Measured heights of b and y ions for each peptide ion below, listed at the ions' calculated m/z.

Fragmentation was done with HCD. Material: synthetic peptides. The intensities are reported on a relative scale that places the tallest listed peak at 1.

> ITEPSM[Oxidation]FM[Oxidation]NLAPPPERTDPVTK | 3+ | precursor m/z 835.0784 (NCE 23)
618.833, 1.00 = y11^2 / 1080.527, 0.65 = y19^2 / 444.282, 0.33 = y4 / 1236.658, 0.17 = y11
654.351, 0.17 = y12^2 / 215.139, 0.14 = b2 / 1145.048, 0.13 = y20^2 / 1267.570, 0.09 = b11
914.967, 0.08 = y16^2 / 1195.572, 0.07 = y21^2 / 1030.477, 0.06 = b18^2 / 841.433, 0.06 = y15^2
570.306, 0.05 = y10^2 / 1032.000, 0.05 = y18^2 / 248.160, 0.05 = y2 / 988.484, 0.05 = y17^2
344.182, 0.05 = b3 / 147.113, 0.04 = y1 / 767.915, 0.03 = y14^2 / 710.893, 0.02 = y13^2
1179.061, 0.02 = b21^2

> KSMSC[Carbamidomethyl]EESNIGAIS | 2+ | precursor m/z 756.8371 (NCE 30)
1294.540, 1.00 = b12 / 1053.398, 0.75 = b9 / 219.134, 0.65 = y2 / 612.255, 0.61 = b11^2
1166.482, 0.38 = b10 / 583.744, 0.36 = b10^2 / 647.774, 0.29 = b12^2 / 852.323, 0.24 = b7
1223.503, 0.22 = b11 / 527.202, 0.20 = b9^2 / 723.280, 0.13 = b6 / 939.355, 0.12 = b8
594.237, 0.11 = b5 / 426.665, 0.05 = b7^2 / 106.050, 0.03 = y1

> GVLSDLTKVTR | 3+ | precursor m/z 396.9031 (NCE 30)
460.264, 1.00 = y8^2 / 516.806, 0.71 = y9^2 / 604.378, 0.70 = y5 / 503.330, 0.39 = y4
832.489, 0.34 = y7 / 919.521, 0.29 = y8 / 717.462, 0.28 = y6 / 416.748, 0.27 = y7^2
375.235, 0.26 = y3 / 157.097, 0.25 = b2 / 359.235, 0.24 = y6^2 / 507.795, 0.11 = b10^2
175.119, 0.11 = y1 / 276.167, 0.09 = y2 / 302.692, 0.08 = y5^2 / 407.737, 0.04 = b8^2
252.169, 0.03 = y4^2 / 270.181, 0.01 = b3 / 814.467, 0.01 = b8

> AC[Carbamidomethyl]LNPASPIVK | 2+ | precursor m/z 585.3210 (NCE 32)
711.440, 1.00 = y7 / 232.075, 0.69 = b2 / 825.483, 0.36 = y8 / 456.318, 0.29 = y4
938.567, 0.27 = y9 / 345.159, 0.14 = b3 / 356.224, 0.12 = y7^2 / 543.350, 0.12 = y5
614.387, 0.07 = y6 / 459.202, 0.06 = b4 / 246.181, 0.06 = y2 / 147.113, 0.05 = y1
413.245, 0.01 = y8^2 / 556.255, 0.01 = b5

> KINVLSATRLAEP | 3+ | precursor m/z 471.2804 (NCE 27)
648.885, 1.00 = b12^2 / 116.071, 0.80 = y1 / 455.298, 0.28 = b4 / 584.364, 0.26 = b11^2
844.452, 0.14 = y8 / 568.382, 0.07 = b5 / 548.846, 0.07 = b10^2 / 492.303, 0.06 = b9^2
686.383, 0.05 = y6 / 642.370, 0.04 = y12^2 / 757.420, 0.04 = y7 / 1056.605, 0.03 = y10
242.186, 0.03 = b2 / 328.211, 0.03 = b6^2 / 655.414, 0.03 = b6 / 356.229, 0.02 = b3
284.694, 0.01 = b5^2 / 245.113, 0.01 = y2 / 726.451, 0.01 = b7

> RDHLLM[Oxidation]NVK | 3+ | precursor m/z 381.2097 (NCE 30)
409.194, 1.00 = b3 / 522.278, 0.41 = b4 / 272.135, 0.28 = b2 / 391.703, 0.28 = b6^2
205.101, 0.17 = b3^2 / 318.185, 0.17 = b5^2 / 620.344, 0.16 = y5 / 261.643, 0.15 = b4^2
147.113, 0.14 = y1 / 507.260, 0.14 = y4 / 635.362, 0.12 = b5 / 448.724, 0.09 = b7^2
246.181, 0.07 = y2 / 782.398, 0.03 = b6 / 896.441, 0.02 = b7 / 733.428, 0.02 = y6
310.675, 0.01 = y5^2 / 435.747, 0.01 = y7^2

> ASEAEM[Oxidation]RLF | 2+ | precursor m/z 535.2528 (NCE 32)
782.387, 1.00 = y6 / 711.349, 0.61 = y5 / 582.307, 0.42 = y4 / 911.429, 0.38 = y7
159.076, 0.32 = b2 / 166.086, 0.27 = y1 / 288.119, 0.20 = b3 / 435.271, 0.19 = y3
998.461, 0.10 = y8 / 791.335, 0.08 = b7 / 359.156, 0.07 = b4 / 391.697, 0.06 = y6^2
904.419, 0.06 = b8 / 279.170, 0.06 = y2 / 499.734, 0.05 = y8^2 / 396.171, 0.04 = b7^2
356.178, 0.04 = y5^2 / 456.218, 0.02 = y7^2